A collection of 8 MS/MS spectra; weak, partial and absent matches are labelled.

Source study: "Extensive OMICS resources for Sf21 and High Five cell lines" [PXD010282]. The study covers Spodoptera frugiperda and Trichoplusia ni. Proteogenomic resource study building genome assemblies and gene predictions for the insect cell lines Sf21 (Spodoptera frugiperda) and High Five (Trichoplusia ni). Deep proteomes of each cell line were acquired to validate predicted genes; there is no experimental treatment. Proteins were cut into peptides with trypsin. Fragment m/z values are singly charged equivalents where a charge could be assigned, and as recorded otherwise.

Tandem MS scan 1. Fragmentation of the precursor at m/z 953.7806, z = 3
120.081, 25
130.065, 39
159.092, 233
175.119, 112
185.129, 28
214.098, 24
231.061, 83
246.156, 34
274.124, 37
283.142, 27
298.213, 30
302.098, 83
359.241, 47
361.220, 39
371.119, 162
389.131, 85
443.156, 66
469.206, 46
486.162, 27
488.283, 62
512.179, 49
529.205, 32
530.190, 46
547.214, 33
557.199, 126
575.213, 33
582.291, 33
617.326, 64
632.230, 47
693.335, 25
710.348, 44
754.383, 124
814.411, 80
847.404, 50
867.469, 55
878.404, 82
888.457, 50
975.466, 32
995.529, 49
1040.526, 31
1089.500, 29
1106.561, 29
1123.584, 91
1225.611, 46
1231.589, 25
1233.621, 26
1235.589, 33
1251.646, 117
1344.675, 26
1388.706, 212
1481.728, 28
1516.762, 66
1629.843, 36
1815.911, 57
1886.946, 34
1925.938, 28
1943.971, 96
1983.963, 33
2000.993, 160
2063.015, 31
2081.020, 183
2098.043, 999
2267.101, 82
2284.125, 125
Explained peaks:
- 175.119: y1 +R
- 246.156: y2 +A
- 359.241: y3 +I
- 488.283: y4 +E
- 617.326: y5 +E
- 754.383: y6 +H
- 867.469: y7 +L
- 995.529: y8 +Q
- 1123.584: y9 +Q
- 1251.646: y10 +Q
- 1388.706: y11 +H
- 1516.762: y12 +Q
- 1629.843: y13 +L
- 1815.911: y15 +GE
- 1886.946: y16 +A
- 1943.971: y17 +G
- 2000.993: y18 +G
- 2098.043: y19 +P
- 2284.125: y20 +W
- 231.061: b2 +DD
- 302.098: b3 +A
- 389.131: b4 +S
- 575.213: b5 +W
- 1106.561: y9-NH3
- 1983.963: y18-NH3
- 2081.020: y19-NH3
- 1040.526: y19-H2O 2+
- 2267.101: y20-NH3
- 371.119: b4-H2O
- 557.199: b5-H2O
- 547.214: a5
- 185.129: int. IA
- 283.142: int. PGGA
- 469.206: int. PGGAGE
- 159.092: imm. W
Candidates, best first:
1. DDASWWPGGAGELQHQQQLHEEIAR at M+1 - firm, 99%
Theoretical neutral mass: 2857.3168 Da

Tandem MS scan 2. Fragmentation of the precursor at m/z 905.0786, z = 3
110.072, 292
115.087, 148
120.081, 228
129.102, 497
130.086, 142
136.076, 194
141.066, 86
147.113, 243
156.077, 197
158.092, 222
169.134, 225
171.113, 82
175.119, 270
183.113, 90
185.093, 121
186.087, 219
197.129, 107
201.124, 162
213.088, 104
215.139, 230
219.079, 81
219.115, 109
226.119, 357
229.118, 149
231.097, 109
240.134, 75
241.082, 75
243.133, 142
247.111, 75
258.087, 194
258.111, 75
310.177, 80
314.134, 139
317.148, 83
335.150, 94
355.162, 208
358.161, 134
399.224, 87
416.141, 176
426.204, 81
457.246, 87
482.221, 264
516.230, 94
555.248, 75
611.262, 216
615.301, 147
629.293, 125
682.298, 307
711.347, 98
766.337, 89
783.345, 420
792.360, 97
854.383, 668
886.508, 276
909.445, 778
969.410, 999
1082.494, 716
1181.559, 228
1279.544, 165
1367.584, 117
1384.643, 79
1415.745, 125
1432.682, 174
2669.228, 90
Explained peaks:
- 175.119: y1 +R
- 335.150: y2 +C[+57.0215]
- 482.221: y3 +F
- 611.262: y4 +E
- 682.298: y5 +A
- 783.345: y6 +T
- 854.383: y7 +A
- 969.410: y8 +D
- 1082.494: y9 +L
- 1181.559: y10 +V
- 615.301: b5
- 766.337: b14 2+
- 158.092: y1-NH3
- 1367.584: b13-NH3
- 355.162: int. EPQ
- 399.224: int. VLDA
- 516.230: int. KEEE
- 120.081: imm. F
Candidates, best first:
1. VKEEEPQEAEGSAM[+15.9949]VLDATAEFC[+57.0215]R at M+1 - firm, 98%
Theoretical neutral mass: 2711.2055 Da

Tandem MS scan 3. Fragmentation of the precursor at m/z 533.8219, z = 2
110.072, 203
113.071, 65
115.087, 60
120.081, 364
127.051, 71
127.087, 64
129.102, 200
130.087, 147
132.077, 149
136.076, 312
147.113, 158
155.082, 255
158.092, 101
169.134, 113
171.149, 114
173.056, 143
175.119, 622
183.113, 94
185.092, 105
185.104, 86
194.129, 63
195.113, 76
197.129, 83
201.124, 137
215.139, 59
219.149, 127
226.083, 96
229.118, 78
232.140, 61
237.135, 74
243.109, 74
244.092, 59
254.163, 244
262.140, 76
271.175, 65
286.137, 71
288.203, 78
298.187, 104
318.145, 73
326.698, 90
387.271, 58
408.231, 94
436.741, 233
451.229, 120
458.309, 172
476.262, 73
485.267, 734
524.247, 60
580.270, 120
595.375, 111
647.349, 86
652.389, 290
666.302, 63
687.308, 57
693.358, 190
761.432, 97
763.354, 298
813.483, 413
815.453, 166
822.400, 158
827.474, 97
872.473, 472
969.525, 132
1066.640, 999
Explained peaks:
- 175.119: y1 +R
- 288.203: y2 +I
- 813.483: y7
- 254.163: b2 +PR
- 158.092: y1-NH3
- 271.175: y2-NH3
- 237.135: b2-NH3
- 761.432: b7-H2O
- 1066.640: precursor
Candidates, best first:
1. PRPEVVTIR - tentative, 45%

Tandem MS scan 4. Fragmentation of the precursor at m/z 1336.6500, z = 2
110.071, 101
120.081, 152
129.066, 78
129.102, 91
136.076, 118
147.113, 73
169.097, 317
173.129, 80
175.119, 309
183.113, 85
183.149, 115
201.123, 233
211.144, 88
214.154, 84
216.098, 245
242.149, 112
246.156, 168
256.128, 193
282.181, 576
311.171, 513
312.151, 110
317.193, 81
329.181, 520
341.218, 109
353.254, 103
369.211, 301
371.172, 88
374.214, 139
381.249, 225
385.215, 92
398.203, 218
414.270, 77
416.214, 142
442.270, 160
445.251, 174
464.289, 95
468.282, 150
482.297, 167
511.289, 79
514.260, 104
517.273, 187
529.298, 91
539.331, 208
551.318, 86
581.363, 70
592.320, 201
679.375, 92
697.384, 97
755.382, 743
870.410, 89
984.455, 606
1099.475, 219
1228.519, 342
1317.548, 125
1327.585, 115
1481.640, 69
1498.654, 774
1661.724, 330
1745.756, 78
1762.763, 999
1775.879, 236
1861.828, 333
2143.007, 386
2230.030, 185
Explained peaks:
- 175.119: y1 +R
- 246.156: y2 +A
- 374.214: y3 +Q
- 445.251: y4 +A
- 592.320: y5 +F
- 755.382: y6 +Y
- 870.410: y7 +N[+0.9840]
- 984.455: y8 +N
- 1099.475: y9 +D
- 1228.519: y10 +E
- 1327.585: y11 +V
- 1498.654: y13 +GN
- 1661.724: y14 +Y
- 1762.763: y15 +T
- 1861.828: y16 +V
- 2143.007: y19 +PAL
- 2230.030: y20 +S
- 201.123: b2 +LS
- 329.181: b3 +Q
- 442.270: b4 +I
- 529.298: b5 +S
- 697.384: b7 +PA
- 1481.640: y13-NH3
- 183.113: b2-H2O
- 311.171: b3-H2O
- 312.151: b3-NH3
- 511.289: b5-H2O
- 679.375: b7-H2O
- 173.129: a2
- 414.270: a4
- 169.097: int. PA
- 214.154: int. QI-CO
- 216.098: int. SQ
- 242.149: int. QI
- 256.128: int. SPA
- 282.181: int. PAL
- 369.211: int. ISPA
- 381.249: int. PALV
- 416.214: int. SQIS
- 482.297: int. PALVT
- 120.081: imm. F
- 136.076: imm. Y
Candidates, best first:
1. LSQISPALVTYGNVEDNN[+0.9840]YFAQAR at M+1 - good, 90%
Theoretical neutral mass: 2670.2926 Da

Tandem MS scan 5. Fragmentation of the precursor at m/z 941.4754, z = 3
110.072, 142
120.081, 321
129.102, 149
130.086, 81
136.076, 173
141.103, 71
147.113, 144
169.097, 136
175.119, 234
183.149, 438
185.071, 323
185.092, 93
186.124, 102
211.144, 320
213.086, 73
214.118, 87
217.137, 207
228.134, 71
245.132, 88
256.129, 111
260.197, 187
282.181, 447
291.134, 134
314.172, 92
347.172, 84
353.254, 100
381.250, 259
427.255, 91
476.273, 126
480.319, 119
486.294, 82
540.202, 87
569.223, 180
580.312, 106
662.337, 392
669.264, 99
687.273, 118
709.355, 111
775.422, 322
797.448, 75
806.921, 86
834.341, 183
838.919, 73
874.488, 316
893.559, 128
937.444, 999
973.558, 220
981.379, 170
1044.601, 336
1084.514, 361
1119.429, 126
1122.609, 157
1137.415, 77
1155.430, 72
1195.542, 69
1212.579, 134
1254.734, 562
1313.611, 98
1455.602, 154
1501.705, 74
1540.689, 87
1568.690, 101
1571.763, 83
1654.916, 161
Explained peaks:
- 147.113: y1 +K
- 260.197: y2 +L
- 476.273: y4 +SE
- 662.337: y6 +GE
- 775.422: y7 +L
- 874.488: y8 +V
- 973.558: y9 +V
- 1044.601: y10 +A
- 1254.734: y12 +PL
- 245.132: b2 +ML
- 1455.602: b12
- 1568.690: b13 +I
- 129.102: y1-H2O
- 130.086: y1-NH3
- 217.137: a2
- 1540.689: a13
- 282.181: int. PLA
- 381.250: int. GIPL
- 480.319: int. PLAVV
- 110.072: imm. H
Candidates, best first:
1. MLNQLQHC[+57.0215]EEN[+0.9840]GIPLAVVLGESELK - fair, 70%
2. MLN[+0.9840]QLQHC[+57.0215]EENGIPLAVVLGESELK - speculative, 10%

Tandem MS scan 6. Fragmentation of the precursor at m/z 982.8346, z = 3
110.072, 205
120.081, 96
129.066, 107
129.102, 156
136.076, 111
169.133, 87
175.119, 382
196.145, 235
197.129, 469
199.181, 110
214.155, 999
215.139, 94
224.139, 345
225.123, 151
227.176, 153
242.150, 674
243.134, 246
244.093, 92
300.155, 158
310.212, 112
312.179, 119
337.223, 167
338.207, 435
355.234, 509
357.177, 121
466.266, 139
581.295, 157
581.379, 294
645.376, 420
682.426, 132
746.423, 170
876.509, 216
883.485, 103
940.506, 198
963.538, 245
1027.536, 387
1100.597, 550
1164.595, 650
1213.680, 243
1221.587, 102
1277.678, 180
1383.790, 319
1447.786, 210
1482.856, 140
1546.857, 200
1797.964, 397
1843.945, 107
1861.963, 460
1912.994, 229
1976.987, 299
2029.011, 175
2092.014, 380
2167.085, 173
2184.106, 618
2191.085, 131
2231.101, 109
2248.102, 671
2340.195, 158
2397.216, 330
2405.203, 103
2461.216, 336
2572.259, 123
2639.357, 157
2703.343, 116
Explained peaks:
- 175.119: y1 +R
- 645.376: y5
- 746.423: y6 +T
- 883.485: y7 +H
- 940.506: y8 +G
- 1027.536: y9 +S
- 1164.595: y10 +H
- 1277.678: y11 +L
- 1447.786: y13 +GL
- 1546.857: y14 +V
- 1861.963: y17 +GEE
- 1976.987: y18 +D
- 2092.014: y19 +D
- 2191.085: y20 +V
- 2248.102: y21 +G
- 2461.216: y24 +GGV
- 2703.343: y26 +LE
- 242.150: b2 +QL
- 355.234: b3 +L
- 581.379: y5-CH4SO
- 682.426: y6-CH4SO
- 876.509: y8-CH4SO
- 963.538: y9-CH4SO
- 1100.597: y10-CH4SO
- 1213.680: y11-CH4SO
- 1383.790: y13-CH4SO
- 1482.856: y14-CH4SO
- 1797.964: y17-CH4SO
- 1843.945: y17-H2O
- 1912.994: y18-CH4SO
- 2184.106: y21-CH4SO
- 2340.195: y23-CH4SO
- 2397.216: y24-CH4SO
- 2572.259: y25-H2O
- 2639.357: y26-CH4SO
- 224.139: b2-H2O
- 225.123: b2-NH3
- 337.223: b3-H2O
- 338.207: b3-NH3
- 466.266: b4-H2O
- 581.295: b6-NH3
- 214.155: a2
- 199.181: int. LL-CO
- 215.139: int. LE-CO
- 227.176: int. LL
- 243.134: int. LE
- 244.093: int. EGG
- 300.155: int. LEG
- 357.177: int. LEGG
- 110.072: imm. H
Candidates, best first:
1. QLLEGGVGVDDGEEVGLLHSGHTPIM[+15.9949]IR at M+2 - firm, 98%
Theoretical neutral mass: 2943.4760 Da

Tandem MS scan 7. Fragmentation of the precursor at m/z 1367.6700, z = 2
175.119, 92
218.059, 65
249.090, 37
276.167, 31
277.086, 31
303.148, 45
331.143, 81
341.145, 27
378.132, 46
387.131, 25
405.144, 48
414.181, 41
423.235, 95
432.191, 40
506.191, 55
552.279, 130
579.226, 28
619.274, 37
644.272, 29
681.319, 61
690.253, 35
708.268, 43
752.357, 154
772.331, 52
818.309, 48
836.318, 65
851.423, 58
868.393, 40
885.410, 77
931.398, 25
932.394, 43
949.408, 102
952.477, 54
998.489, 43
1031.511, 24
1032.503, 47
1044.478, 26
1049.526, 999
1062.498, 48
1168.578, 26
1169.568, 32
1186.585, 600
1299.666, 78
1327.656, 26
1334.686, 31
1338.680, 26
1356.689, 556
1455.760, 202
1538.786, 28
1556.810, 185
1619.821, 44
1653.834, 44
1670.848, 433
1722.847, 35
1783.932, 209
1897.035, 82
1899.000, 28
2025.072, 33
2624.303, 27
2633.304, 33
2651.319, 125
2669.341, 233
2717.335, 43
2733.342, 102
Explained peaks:
- 175.119: y1 +R
- 276.167: y2 +T
- 423.235: y3 +F
- 552.279: y4 +E
- 681.319: y5 +E
- 752.357: y6 +A
- 851.423: y7 +V
- 952.477: y8 +T
- 1049.526: y9 +P
- 1186.585: y10 +H
- 1299.666: y11 +I
- 1356.689: y12 +G
- 1455.760: y13 +V
- 1556.810: y14 +T
- 1670.848: y15 +N
- 1783.932: y16 +I
- 2025.072: y18 +QL
- 218.059: b2 +C[+57.0215]G
- 331.143: b3 +I
- 432.191: b4 +T
- 579.226: b5 +M[+15.9949]
- 708.268: b6 +E
- 949.408: b8 +QL
- 1062.498: b9 +I
- 1031.511: y9-H2O
- 1032.503: y9-NH3
- 1168.578: y10-H2O
- 1169.568: y10-NH3
- 1338.680: y12-H2O
- 1538.786: y14-H2O
- 1653.834: y15-NH3
- 414.181: b4-H2O
- 644.272: b6-CH4SO
- 690.253: b6-H2O
- 772.331: b7-CH4SO
- 818.309: b7-H2O
- 885.410: b8-CH4SO
- 931.398: b8-H2O
- 1044.478: b9-H2O
- 1619.821: b15-CH4SO
- 303.148: a3
- 249.090: int. TM[+15.9949]
- 277.086: int. M[+15.9949]E
- 378.132: int. TM[+15.9949]E
- 387.131: int. M[+15.9949]EQ-H2O
- 405.144: int. M[+15.9949]EQ
- 506.191: int. TM[+15.9949]EQ
- 932.394: b8-H2O isotope
Candidates, best first:
1. C[+57.0215]GITM[+15.9949]EQLINTVGIHPTVAEEFTR at M+2 - firm, 99%
Theoretical neutral mass: 2731.3309 Da

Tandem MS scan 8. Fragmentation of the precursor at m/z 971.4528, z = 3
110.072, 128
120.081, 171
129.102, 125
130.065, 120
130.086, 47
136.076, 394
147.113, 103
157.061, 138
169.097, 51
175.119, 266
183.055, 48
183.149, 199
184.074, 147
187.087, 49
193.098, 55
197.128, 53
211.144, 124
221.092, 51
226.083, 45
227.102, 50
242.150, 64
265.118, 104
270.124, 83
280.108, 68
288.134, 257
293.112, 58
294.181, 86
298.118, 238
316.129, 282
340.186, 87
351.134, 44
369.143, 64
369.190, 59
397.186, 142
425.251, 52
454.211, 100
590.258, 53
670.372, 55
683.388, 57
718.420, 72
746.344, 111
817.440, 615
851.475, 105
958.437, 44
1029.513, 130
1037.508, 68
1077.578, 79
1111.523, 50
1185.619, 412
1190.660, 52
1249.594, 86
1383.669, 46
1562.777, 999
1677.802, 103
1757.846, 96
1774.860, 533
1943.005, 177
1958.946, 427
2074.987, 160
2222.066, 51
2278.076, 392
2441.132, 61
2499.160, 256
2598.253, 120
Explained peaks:
- 175.119: y1 +R
- 670.372: y6
- 817.440: y7 +F
- 1029.513: y9 +PD
- 1185.619: y10 +R
- 1562.777: y13 +YVD
- 1677.802: y14 +N[+0.9840]
- 1774.860: y15 +P
- 1037.508: y18 2+ +NGQ
- 2278.076: y20 +GF
- 2441.132: y21 +Y
- 1249.594: y22 2+ +G
- 316.129: b2 +EW
- 425.251: y4-NH3
- 1757.846: y15-NH3
- 298.118: b2-H2O
- 397.186: b3-H2O
- 454.211: b4-H2O
- 288.134: a2
- 169.097: int. PA
- 193.098: int. GY-CO
- 221.092: int. GY
- 369.190: int. DRP
- 746.344: int. PN[+0.9840]YVDR
- 120.081: imm. F
- 136.076: imm. Y
Candidates, best first:
1. EWVGYGFNGQPN[+0.9840]YVDRPDFPMPAVR - fair, 80%